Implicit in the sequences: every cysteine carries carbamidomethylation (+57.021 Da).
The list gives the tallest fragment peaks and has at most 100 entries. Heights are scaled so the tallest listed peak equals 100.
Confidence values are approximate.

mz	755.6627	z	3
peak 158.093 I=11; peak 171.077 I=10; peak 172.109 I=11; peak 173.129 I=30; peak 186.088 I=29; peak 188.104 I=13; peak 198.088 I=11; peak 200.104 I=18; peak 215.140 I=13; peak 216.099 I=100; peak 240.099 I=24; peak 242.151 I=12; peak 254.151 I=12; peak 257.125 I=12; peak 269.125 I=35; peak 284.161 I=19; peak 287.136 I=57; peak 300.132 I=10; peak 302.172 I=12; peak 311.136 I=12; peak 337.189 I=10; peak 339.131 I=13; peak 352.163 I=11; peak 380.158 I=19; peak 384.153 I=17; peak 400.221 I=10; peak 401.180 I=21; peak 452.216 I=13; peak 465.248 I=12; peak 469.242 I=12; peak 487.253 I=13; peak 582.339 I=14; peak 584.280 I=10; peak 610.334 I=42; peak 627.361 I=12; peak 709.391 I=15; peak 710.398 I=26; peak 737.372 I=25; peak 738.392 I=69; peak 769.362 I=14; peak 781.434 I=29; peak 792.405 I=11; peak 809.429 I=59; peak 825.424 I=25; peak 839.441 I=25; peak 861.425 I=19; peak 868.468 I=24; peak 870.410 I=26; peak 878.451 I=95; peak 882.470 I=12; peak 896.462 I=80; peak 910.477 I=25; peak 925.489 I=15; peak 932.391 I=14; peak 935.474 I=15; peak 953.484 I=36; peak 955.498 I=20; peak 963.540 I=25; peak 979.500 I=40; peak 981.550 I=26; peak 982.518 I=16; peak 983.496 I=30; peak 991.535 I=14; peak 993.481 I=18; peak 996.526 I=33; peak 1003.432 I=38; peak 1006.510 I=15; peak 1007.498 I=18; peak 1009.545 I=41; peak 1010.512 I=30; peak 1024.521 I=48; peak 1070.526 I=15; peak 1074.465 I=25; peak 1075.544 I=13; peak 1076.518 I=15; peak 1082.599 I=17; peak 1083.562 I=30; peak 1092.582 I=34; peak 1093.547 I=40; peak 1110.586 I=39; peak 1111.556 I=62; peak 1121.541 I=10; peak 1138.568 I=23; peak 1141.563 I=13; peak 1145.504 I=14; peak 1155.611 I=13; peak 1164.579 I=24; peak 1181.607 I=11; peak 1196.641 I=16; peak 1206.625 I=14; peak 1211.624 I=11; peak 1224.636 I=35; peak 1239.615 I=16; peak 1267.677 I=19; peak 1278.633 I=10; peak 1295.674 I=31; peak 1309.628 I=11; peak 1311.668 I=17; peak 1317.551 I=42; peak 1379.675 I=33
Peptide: GDQHHLDEAAAGDIPSMSADDL, probability 0.60; alternatively anything else, probability 0.40
Marked peaks: b8 932.391, b9 1003.432, b10 1074.465, b11 1145.504, b13 1317.551

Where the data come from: Taxonomy: Caenorhabditis elegans. Conditions of this sample: strain: syp-4::ha(ie29); gfp::cosa-1(meIs8); genotype: HA-tagged SYP-4, GFP-tagged COSA-1; material: meiotic nuclei from germline; time: young adult (48 hours after L1); medium: peptone-enriched nematode growth medium with E. coli OP50; treatment: bait: anti-HA antibody (SYP-4::HA); extract: anti-HA immunoprecipitation, in-gel digestion. The digest was prepared with chymotrypsin.